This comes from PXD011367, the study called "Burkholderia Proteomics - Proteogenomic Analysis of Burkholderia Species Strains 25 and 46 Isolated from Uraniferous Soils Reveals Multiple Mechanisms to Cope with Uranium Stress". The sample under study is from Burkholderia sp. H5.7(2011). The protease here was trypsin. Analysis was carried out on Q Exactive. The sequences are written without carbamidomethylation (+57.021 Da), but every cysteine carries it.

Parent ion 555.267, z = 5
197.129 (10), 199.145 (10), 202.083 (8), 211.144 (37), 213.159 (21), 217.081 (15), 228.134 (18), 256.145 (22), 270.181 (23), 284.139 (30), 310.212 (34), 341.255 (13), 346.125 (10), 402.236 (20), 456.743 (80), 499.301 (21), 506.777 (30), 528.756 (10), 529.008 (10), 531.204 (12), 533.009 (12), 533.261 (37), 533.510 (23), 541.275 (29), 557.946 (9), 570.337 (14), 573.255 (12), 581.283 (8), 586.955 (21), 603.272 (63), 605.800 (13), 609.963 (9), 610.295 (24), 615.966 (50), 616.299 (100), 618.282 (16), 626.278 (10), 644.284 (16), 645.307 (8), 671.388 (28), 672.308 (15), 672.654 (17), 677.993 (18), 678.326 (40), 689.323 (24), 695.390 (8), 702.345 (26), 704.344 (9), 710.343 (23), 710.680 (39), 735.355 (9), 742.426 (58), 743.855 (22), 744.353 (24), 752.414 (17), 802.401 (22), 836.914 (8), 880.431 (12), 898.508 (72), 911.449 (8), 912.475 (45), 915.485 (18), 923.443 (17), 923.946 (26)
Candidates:
  INSEEAPWSSGKEFEGGNTGHRPGTK - very strong, 99%
Modifications: none; Formula: C118H178N36O42; Calculated monoisotopic mass: 2771.2899 Da; Share of listed intensity explained: 36%; Bonds covered: 13 of 25; Neutral mass: 2771.299 Da; Order taken from the database: I1-N2, S3-E5, G11-K12, E13-F14, G16-T19, H21-R22, P23-K26
Fragment matches: [(402.236, "y4+"), (695.390, "y6+"), (752.414, "y7+"), (541.275, "y11++"), (605.800, "y12++"), (743.855, "y14++"), (557.946, "y16+++"), (586.955, "y17+++"), (923.443, "y18++"), (615.966, "y18+++"), (677.993, "y19+++"), (710.343, "y20+++"), (228.134, "b2+"), (573.255, "b5+"), (644.284, "b6+"), (626.278, "b6-H2O+"), (346.125, "int SEE"), (616.299, "y18+++ isotope"), (678.326, "y19+++ isotope"), (710.680, "y20+++ isotope"), (744.353, "y14++ isotope"), (923.946, "y18++ isotope")]
Probably mixed in: VLGVATAGVAPR (2+, m/z 555.84): b2+ 213.159, b3+ 270.181, y5+ 499.301, y6+ 570.337, y7+ 671.388, y8+ 742.426, y10+ 898.508